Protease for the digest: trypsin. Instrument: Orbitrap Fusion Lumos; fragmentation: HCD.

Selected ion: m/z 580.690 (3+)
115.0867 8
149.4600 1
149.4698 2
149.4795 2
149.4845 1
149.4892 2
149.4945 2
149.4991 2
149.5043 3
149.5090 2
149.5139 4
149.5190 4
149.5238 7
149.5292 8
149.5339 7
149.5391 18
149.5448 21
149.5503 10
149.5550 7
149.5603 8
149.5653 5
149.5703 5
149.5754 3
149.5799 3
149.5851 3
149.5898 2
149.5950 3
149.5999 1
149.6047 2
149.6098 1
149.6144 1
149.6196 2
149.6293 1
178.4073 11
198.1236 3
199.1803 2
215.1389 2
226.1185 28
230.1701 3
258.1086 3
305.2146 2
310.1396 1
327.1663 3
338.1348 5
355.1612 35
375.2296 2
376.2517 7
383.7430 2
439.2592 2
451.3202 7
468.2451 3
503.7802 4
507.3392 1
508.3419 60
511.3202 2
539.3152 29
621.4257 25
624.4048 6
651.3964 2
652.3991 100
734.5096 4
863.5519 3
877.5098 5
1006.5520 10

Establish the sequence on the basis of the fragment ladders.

The neutral mass calculated from the precursor m/z 580.690 and charge 3+ is 1739.048 Da.

Reading from the C-terminal end, the y series starts at water plus a proton (19.018):
y1 451.3202: +432.3024 = K(+304.21)
y2 508.3419: +57.0217 = G
y3 621.4257: +113.0838 = L/I
y4 734.5096: +113.0839 = L/I
y5 863.5519: +129.0423 = E
Remaining mass between the last y ion and MH+: 876.50 = a gap, left open

For the b series, read from the N-terminus and start from a proton (1.007):
b1 376.2517: +375.2444 = A with the terminal +304.21
b2 539.3152: +163.0635 = Y
b3 652.3991: +113.0839 = L/I
b5 877.5098: +225.1107 = a gap that may be P + Q (this step gives no order)
b6 1006.5520: +129.0422 = E

Together the steps give [TMTpro]-AYL[225.1107 Da]ELLGK[TMTpro], with each open stretch written as its mass. Each L may be isoleucine.

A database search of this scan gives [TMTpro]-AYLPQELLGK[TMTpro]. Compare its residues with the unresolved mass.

PQ accounts for the 225.1107 gap (calc. 225.111).
The whole peptide comes to 1739.048 Da, against 1739.048 measured.

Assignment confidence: confident, 99%
What each peak is:
198.1236 internal PQ-CO
226.1185 internal PQ
258.1086 internal QE
305.2146 intact tag
355.1612 internal PQE
376.2517 b1
451.3202 y1
468.2451 internal LPQE
508.3419 y2
511.3202 a2
539.3152 b2
621.4257 y3
624.4048 a3
652.3991 b3
734.5096 y4
863.5519 y5
877.5098 b5
1006.5520 b6